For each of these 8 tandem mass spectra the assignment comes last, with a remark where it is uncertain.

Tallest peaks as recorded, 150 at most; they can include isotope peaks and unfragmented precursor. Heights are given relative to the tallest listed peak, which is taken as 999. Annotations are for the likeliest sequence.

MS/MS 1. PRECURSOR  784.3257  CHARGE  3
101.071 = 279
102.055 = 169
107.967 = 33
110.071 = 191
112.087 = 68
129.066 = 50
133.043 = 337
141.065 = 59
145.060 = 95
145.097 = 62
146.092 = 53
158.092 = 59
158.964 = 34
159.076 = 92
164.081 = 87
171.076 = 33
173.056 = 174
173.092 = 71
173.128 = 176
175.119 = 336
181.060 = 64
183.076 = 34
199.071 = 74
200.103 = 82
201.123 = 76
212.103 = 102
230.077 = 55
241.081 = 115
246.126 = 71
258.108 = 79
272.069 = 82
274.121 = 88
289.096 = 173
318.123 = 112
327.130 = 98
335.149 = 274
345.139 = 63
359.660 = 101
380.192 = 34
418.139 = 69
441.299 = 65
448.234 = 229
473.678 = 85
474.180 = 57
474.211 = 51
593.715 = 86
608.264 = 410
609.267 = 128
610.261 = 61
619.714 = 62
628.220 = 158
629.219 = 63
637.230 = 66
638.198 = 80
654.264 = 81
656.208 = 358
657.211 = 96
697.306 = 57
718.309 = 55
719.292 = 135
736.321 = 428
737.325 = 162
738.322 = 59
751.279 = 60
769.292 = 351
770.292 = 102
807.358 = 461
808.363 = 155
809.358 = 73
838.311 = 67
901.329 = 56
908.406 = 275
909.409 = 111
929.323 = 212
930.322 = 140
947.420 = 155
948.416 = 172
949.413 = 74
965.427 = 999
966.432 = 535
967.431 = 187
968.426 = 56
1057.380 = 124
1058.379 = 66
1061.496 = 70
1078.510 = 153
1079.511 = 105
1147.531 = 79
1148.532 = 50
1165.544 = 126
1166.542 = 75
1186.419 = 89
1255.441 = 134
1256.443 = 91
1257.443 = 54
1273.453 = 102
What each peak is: no ion series assigned
Likeliest peptide: no reliable match
Neutral mass: 2349.955 Da

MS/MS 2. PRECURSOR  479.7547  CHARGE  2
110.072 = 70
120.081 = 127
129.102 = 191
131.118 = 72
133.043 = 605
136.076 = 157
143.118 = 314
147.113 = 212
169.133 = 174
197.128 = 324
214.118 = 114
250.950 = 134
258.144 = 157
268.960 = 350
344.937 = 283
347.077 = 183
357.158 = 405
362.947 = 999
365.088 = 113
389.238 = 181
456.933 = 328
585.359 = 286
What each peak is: no ion series assigned
Likeliest peptide: unidentified
Neutral mass: 957.495 Da

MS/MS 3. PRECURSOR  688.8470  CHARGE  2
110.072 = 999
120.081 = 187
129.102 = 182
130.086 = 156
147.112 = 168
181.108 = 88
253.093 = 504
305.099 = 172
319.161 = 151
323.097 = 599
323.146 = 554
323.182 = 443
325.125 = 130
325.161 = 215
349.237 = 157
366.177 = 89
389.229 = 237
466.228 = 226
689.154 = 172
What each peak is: 147.112: y1 +K, 319.161: y3 +GD, 466.228: y4 +F, 253.093: b2 +HD, 366.177: b3 +L, 129.102: y1-H2O, 130.086: y1-NH3, 110.072: imm. H, 120.081: imm. F
Likeliest peptide: HDLLTM(+15.99)AIFGDK [0.90]
Calculated monoisotopic mass: 1375.6806 Da | Intensity explained: 49% | Taxon: Rattus norvegicus | Neutral mass: 1375.679 Da

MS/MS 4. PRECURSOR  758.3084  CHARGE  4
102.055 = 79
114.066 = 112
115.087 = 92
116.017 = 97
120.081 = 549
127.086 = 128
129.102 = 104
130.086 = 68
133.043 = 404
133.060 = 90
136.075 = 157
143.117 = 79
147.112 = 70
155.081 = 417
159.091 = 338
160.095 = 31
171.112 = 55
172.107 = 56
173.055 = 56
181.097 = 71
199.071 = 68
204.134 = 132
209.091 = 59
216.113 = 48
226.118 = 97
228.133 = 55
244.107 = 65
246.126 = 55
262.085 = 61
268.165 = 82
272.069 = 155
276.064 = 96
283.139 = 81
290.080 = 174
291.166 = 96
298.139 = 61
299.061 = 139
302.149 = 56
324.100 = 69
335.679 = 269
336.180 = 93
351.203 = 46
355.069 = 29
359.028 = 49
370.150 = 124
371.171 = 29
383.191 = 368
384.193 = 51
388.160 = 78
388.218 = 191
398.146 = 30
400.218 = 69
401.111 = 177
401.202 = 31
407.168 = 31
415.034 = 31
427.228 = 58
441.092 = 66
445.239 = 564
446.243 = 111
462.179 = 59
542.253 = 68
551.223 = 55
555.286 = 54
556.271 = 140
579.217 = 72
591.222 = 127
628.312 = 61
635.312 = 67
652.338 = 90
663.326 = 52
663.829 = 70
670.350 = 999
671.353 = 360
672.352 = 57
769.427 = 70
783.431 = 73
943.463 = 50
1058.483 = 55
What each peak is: 147.112: y1 +K, 204.134: y2 +G, 291.166: y3 +S, 388.218: y4 +P, 445.239: y5 +G, 670.350: y7 +PQ, 335.679: y7++, 783.431: y8 +L, 943.463: y9 +C(+57.02), 1058.483: y10 +D, 663.326: y13++ +PGL, 173.055: b2 +GD, 579.217: b5 +GWY, 129.102: y1-H2O, 130.086: y1-NH3, 427.228: y5-H2O, 555.286: y6-H2O, 556.271: y6-NH3, 652.338: y7-H2O, 398.146: b4-H2O, 551.223: a5, 127.086: PG-CO internal, 143.117: GL-CO internal, 155.081: PG internal, 171.112: GL internal, 216.113: GW-CO internal, 226.118: PQ internal, 244.107: GW internal, 262.085: C(+57.02)E-CO internal, 268.165: PGL internal, 272.069: C(+57.02)E-H2O internal, 276.064: DC(+57.02) internal, 283.139: PQG internal, 290.080: C(+57.02)E internal, 302.149: PGF internal, 324.100: YC(+57.02) internal, 371.171: C(+57.02)LP internal, 383.191: PGLD internal, 407.168: GWY internal, 462.179: PGFC(+57.02) internal, 591.222: PGFC(+57.02)E internal, 102.055: imm. E, 120.081: imm. F, 133.043: imm. C(cam), 136.075: imm. Y, 159.091: imm. W, 160.095: imm. W 13C, 336.180: y7++ 13C, 384.193: PGLD internal 13C, 446.243: y5 13C, 663.829: y13++ 13C, 671.353: y7 13C, 672.352: y7 13C2
Likeliest peptide: GDGWYC(+57.02)EC(+57.02)SPGFC(+57.02)EPGLDC(+57.02)LPQGPSGK [0.90]
Calculated monoisotopic mass: 3029.2089 Da | Intensity explained: 80% | Taxon: Rattus norvegicus | Neutral mass: 3029.204 Da

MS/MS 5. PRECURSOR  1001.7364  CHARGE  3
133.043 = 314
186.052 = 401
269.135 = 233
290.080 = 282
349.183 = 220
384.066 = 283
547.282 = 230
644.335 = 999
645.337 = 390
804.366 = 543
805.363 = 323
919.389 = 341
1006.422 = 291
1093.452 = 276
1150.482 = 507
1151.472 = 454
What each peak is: 349.183: y3 +SSR, 547.282: y5 +PT, 644.335: y6 +P, 804.366: y7 +C(+57.02), 919.389: y8 +D, 1006.422: y9 +S, 1093.452: y10 +S, 1150.482: y11 +G, 290.080: EC(+57.02) internal, 133.043: imm. C(cam), 645.337: y6 13C, 805.363: y7 13C
Likeliest peptide: GFAGDGNLC(+57.02)SDIDEC(+57.02)ELGSSDC(+57.02)PPTSSR [0.90]
Calculated monoisotopic mass: 3002.1964 Da | Intensity explained: 77% | Taxon: Rattus norvegicus | Neutral mass: 3002.187 Da

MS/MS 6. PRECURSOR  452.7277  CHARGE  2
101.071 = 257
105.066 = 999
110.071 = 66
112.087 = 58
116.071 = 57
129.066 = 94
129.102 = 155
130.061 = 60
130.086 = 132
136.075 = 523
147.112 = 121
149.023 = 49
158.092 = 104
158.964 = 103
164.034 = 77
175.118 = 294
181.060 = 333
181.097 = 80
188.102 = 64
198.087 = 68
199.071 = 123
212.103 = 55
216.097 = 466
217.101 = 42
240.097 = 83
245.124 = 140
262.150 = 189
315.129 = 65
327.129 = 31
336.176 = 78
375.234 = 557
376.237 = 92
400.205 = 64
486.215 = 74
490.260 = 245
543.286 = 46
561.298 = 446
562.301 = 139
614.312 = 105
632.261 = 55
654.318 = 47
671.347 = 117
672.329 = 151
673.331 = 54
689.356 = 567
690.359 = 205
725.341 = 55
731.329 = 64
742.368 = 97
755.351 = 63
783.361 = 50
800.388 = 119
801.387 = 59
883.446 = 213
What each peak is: 175.118: y1 +R, 262.150: y2 +S, 490.260: y4 +EV, 561.298: y5 +A, 689.356: y6 +Q, 216.097: b2 +NT, 158.092: y1-NH3, 245.124: y2-NH3, 543.286: y5-H2O, 671.347: y6-H2O, 672.329: y6-NH3, 336.176: y6-H2O++, 198.087: b2-H2O, 199.071: b2-NH3, 327.129: b3-NH3, 188.102: a2, 101.071: imm. Q, 112.087: imm. R-NH3, 217.101: b2 13C, 562.301: y5 13C, 673.331: y6-NH3 13C, 690.359: y6 13C
Likeliest peptide: NTQAEVSR [0.95]
Calculated monoisotopic mass: 903.4410 Da | Intensity explained: 45% | Taxon: Rattus norvegicus | Neutral mass: 903.441 Da

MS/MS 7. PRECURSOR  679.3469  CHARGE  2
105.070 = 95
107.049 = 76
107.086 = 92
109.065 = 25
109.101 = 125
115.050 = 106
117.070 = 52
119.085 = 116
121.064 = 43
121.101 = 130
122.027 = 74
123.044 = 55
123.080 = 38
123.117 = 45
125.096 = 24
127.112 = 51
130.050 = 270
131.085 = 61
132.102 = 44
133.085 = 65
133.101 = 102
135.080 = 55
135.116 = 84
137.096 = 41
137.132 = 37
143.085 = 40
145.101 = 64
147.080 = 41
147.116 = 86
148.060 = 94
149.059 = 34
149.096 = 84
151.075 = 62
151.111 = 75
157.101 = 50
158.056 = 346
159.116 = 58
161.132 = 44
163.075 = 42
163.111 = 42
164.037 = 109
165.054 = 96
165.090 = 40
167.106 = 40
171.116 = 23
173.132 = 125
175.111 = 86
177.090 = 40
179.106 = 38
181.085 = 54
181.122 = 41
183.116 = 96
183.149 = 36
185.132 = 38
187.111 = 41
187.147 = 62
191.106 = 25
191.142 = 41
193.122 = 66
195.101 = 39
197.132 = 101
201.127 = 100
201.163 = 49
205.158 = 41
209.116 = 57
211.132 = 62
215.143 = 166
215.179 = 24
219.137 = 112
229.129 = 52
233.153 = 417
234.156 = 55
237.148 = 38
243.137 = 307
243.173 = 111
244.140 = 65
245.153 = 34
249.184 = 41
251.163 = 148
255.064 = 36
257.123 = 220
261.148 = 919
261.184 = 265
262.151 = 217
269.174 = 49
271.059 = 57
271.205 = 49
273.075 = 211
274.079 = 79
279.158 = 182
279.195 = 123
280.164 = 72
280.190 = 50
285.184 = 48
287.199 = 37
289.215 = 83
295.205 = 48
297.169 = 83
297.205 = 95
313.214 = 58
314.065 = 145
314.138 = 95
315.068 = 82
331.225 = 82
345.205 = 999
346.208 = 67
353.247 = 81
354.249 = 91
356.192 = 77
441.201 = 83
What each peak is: no ion series assigned
Likeliest peptide: no confident match
Neutral mass: 1356.679 Da

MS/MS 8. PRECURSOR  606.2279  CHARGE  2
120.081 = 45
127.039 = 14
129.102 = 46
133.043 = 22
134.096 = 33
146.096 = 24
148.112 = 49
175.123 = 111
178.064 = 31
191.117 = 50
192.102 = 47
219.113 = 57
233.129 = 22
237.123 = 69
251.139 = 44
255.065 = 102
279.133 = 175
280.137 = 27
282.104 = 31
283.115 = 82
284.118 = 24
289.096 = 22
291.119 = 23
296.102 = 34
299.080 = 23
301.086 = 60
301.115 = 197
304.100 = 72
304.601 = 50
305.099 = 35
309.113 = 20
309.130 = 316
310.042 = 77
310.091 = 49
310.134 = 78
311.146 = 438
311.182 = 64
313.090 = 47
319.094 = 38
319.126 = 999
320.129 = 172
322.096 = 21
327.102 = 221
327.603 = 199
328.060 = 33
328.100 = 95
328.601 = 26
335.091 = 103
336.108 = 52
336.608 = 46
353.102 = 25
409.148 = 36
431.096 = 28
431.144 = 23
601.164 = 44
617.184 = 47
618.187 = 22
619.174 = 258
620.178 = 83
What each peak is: no ion series assigned
Likeliest peptide: none found
Neutral mass: 1210.441 Da

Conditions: Species: Rattus norvegicus. Digestion enzyme: trypsin.